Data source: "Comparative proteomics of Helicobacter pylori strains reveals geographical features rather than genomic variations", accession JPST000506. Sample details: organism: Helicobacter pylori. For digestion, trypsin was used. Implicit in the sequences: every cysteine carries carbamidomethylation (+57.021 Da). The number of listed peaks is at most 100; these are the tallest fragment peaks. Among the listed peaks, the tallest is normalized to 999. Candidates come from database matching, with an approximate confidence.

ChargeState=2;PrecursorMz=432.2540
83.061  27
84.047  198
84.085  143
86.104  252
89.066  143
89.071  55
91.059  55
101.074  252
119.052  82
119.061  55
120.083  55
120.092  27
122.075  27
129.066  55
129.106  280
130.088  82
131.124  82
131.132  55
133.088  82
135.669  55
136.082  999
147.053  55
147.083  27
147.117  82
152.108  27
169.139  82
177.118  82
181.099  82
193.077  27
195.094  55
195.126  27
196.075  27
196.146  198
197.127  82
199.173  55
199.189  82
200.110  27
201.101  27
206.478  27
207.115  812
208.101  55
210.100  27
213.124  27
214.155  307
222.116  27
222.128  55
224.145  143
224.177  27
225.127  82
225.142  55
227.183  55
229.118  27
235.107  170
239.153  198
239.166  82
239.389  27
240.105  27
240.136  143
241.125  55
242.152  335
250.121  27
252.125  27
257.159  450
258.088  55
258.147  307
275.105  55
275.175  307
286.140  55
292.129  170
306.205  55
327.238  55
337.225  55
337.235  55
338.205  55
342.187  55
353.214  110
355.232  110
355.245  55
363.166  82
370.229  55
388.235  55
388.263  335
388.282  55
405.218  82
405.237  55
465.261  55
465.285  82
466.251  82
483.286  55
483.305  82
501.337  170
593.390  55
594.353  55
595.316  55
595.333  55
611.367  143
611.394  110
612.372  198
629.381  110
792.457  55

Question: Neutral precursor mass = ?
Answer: 862.493 Da [(m/z − 1.00728) × 2].

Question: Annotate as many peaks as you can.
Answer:
Q-NH3 immonium: 84.047
Q immonium: 101.074
y1-NH3: 130.088
y1: 147.117
a2: 207.115
b2: 235.107
y2-H2O: 257.159
y2-NH3: 258.147
y2: 275.175
int. QII: 355.232
b3: 363.166
y6-NH3 2+: 388.235
y3: 388.263
int. YQI: 405.218
int. QIIQ: 483.286
y4: 501.337
y5-NH3: 612.372
y5: 629.381
y6: 792.457

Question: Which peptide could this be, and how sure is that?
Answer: AYQIIQK - 0.90; else AYQILQK - 0.10
These differ only by I and L, which have the same mass.

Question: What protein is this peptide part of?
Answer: Outer membrane protein (EGW01_08380, A0A3N5CCK7, Helicobacter pylori), residues 183 to 189 (shared; other genes: 88).

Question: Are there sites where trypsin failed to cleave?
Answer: It has none.